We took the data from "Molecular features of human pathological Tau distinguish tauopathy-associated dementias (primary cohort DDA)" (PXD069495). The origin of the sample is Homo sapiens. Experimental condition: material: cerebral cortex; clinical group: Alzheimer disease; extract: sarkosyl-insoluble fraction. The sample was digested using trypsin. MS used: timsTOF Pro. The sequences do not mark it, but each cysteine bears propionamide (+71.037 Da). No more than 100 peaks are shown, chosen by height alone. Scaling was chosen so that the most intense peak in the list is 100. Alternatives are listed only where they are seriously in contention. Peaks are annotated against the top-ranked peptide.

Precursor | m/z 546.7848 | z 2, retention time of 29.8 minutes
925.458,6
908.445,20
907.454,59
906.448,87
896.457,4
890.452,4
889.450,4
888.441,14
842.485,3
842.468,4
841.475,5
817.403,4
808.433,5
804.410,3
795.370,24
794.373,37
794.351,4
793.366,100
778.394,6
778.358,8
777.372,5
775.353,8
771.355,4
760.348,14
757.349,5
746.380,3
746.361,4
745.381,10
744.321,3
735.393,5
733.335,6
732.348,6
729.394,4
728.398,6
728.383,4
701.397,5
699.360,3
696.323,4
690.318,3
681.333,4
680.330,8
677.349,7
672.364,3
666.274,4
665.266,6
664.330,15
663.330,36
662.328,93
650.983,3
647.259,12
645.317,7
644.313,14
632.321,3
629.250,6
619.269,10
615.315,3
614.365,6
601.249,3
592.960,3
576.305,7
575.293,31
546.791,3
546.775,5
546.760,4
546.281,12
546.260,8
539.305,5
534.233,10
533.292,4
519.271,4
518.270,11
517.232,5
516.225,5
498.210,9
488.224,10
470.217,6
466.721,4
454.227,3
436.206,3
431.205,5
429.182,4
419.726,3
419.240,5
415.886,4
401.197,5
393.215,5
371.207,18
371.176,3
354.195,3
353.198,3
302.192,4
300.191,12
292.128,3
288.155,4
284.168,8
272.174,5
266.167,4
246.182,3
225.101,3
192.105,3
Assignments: 284.168 (y2 +HK) | 371.207 (y3 +S) | 288.155 (y5^2 +GF) | 662.328 (y6 +S) | 793.366 (y7 +M) | 906.448 (y8 +L) | 300.191 (b3 +SVL) | 518.270 (b5 +MS) | 575.293 (b6 +G) | 353.198 (y3-H2O) | 644.313 (y6-H2O) | 775.353 (y7-H2O) | 888.441 (y8-H2O) | 225.101 (internal SH) | 292.128 (internal SGF) | 519.271 (b5 M+1) | 645.317 (y6-H2O M+1) | 663.330 (y6 M+1) | 664.330 (y6 M+2) | 794.373 (y7 M+1) | 795.370 (y7 M+2) | 889.450 (y8-H2O M+1) | 890.452 (y8-H2O M+2) | 907.454 (y8 M+1)
Candidate sequences:
1) SVLMSGFSHK, probability 99%
Elemental formula: C48H77N13O14S | Calculated monoisotopic mass: 1091.5434 Da | Mass error: +10.7 ppm | Share of listed intensity explained: 60% | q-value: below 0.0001 | Precursor neutral mass: 1091.555 Da | Specificity: one end was not made by the enzyme